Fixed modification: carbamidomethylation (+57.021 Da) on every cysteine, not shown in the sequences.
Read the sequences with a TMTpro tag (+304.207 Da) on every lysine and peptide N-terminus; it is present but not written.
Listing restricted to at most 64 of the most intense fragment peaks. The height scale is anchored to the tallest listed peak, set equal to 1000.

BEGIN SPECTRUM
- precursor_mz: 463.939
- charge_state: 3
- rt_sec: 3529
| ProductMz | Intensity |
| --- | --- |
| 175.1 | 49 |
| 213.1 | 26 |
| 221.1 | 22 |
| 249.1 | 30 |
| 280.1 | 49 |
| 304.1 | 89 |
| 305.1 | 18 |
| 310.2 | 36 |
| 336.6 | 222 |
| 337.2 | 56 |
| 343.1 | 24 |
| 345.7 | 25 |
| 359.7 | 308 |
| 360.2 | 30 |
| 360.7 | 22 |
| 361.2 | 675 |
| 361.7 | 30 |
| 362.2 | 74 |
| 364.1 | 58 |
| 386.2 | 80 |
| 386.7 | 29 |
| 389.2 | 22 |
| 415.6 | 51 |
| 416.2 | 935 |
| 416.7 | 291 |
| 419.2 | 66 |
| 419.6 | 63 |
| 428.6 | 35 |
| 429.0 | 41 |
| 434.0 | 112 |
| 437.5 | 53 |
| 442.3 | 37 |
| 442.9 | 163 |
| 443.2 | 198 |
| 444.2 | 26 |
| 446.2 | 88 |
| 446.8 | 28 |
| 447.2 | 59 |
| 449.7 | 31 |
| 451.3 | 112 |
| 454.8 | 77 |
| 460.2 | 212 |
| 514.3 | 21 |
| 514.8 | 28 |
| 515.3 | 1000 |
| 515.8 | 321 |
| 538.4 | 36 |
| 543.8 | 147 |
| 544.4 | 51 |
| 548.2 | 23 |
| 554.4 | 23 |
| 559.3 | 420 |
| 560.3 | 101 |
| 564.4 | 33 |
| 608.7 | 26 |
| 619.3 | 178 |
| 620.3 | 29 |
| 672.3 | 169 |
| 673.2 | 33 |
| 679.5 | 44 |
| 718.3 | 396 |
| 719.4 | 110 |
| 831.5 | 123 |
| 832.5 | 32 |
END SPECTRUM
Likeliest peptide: GEGAVIVVGER
Confidence in the match: almost certain, 99%
Chemical formula: C54[13C]7H105N15[15N]2O19; Share of listed intensity explained: 62%; Source protein: NADH-quinone oxidoreductase (KY5_4713, A0A291QDF5); Organism: Streptomyces formicae; Observed mass: 1388.795 Da; Residues the ladder does not order: E2-G3
Peak annotations: y1+ (175.1); y2+ (304.1); y6++ (336.6); y3-H2O+ (343.1); b5++ (359.7); y3+ (361.2); y7++ (386.2); b6++ (416.2); y4-H2O+ (442.3); y4-NH3+ (443.2); y4-NH3+ iso1 (444.2); y4+ (460.2); y10++ (514.8); b8++ (515.8); b9++ (543.8); b3+ (548.2); y5+ (559.3); y5+ iso1 (560.3); b4+ (619.3); b4+ iso1 (620.3); y6+ (672.3); y6+ iso1 (673.2); b5+ (718.3); b5+ iso1 (719.4); b6+ (831.5); b6+ iso1 (832.5)

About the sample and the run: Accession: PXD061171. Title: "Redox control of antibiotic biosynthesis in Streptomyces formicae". Source species: Streptomyces formicae. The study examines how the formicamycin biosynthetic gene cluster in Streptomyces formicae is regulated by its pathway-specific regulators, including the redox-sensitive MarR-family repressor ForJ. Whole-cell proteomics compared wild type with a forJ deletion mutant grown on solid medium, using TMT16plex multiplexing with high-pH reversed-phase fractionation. Proteins were subjected to digestion with trypsin. Acquisition: CID on Orbitrap Eclipse. Fragment masses are of low resolution, good to about 0.5 m/z.